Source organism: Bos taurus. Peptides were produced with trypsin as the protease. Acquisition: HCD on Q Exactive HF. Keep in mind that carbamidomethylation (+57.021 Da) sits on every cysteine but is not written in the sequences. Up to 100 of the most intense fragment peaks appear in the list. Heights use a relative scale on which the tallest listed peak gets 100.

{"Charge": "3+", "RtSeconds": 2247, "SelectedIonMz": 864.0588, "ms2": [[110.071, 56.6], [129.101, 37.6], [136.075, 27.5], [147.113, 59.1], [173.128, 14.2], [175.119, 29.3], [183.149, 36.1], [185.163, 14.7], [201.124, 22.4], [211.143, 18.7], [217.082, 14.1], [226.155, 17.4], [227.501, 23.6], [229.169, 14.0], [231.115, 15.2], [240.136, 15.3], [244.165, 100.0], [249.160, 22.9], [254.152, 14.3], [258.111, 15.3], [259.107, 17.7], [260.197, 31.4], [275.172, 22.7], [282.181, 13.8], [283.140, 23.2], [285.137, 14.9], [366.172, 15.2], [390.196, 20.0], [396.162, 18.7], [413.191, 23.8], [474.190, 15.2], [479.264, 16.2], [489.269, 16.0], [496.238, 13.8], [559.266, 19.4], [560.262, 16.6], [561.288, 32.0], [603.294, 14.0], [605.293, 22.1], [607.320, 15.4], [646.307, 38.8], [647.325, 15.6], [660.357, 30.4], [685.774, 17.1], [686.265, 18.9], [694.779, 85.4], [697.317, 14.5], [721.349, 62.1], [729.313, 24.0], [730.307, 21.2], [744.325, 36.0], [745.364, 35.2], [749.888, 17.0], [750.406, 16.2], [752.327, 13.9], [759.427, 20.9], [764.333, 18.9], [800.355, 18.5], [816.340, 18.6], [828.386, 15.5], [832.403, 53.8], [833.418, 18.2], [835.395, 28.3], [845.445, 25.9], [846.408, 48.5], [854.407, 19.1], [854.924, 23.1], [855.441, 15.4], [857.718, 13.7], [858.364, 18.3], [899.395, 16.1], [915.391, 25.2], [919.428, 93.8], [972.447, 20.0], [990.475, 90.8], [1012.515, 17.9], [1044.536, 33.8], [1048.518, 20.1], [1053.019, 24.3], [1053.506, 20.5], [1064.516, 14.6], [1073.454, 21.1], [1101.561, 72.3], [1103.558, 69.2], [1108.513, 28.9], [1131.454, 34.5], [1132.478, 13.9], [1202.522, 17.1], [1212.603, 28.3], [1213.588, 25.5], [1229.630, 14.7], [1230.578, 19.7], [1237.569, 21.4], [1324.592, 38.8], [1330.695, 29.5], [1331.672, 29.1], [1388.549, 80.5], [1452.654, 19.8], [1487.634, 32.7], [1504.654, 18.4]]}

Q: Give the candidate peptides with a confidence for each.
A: GAESEDARQEEADVLASSVSDAEPK
Match confidence: very strong, 99%

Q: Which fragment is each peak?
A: 244.165: y2; 919.428: y9; 990.475: y10; 694.779: b13^2; 1388.549: b13; 1103.558: y11; 147.113: y1; 832.403: y8; 646.307: y6; 129.101: y1-18; 744.325: b14^2; 745.364: y7; 1487.634: b14; 1073.454: b10; 972.447: y10-18; 559.266: y5; 686.265: b13-17^2; 816.340: b8; 226.155: y2-18; 685.774: b13-18^2; 258.111: b3; 474.190: b5

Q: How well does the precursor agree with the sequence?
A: The theoretical m/z is 864.0632, which gives an error of -5.1 ppm.